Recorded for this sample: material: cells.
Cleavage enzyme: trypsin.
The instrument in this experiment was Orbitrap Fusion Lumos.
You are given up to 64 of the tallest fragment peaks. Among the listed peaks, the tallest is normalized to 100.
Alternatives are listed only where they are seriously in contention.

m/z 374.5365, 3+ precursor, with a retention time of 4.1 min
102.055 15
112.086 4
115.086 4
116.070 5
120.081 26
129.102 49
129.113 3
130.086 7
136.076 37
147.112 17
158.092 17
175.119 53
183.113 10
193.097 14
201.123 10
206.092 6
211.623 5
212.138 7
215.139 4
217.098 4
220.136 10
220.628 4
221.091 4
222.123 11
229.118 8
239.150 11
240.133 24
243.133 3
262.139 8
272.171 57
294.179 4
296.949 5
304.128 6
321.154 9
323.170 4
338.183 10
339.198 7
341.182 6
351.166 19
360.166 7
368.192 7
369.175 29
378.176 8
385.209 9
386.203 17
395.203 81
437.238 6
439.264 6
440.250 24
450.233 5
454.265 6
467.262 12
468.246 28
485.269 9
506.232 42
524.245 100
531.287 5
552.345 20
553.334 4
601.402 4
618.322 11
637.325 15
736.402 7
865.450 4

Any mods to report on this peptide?
None to report.

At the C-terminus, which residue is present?
R (arginine).

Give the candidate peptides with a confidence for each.
1) QKEVIEGYR: very strong, 99%

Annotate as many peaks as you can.
102.055 [immonium E], 112.086 [immonium R-NH3], 120.081 [b2-H2O++], 129.113 [immonium R], 136.076 [immonium Y], 158.092 [y1-NH3+], 175.119 [y1+], 193.097 [internal-GY-CO], 201.123 [internal-EV-CO], 215.139 [internal-IE-CO], 221.091 [internal-GY], 229.118 [internal-EV], 239.150 [b2-H2O+], 240.133 [b2-NH3+], 243.133 [internal-IE], 321.154 [y2-NH3+], 338.183 [y2+], 368.192 [b3-H2O+], 369.175 [b3-NH3+], 378.176 [y3-NH3+], 386.203 [b3+], 395.203 [y3+], 467.262 [b4-H2O+], 468.246 [b4-NH3+], 485.269 [b4+], 506.232 [y4-H2O+], 524.245 [y4+], 637.325 [y5+], 736.402 [y6+], 865.450 [y7+]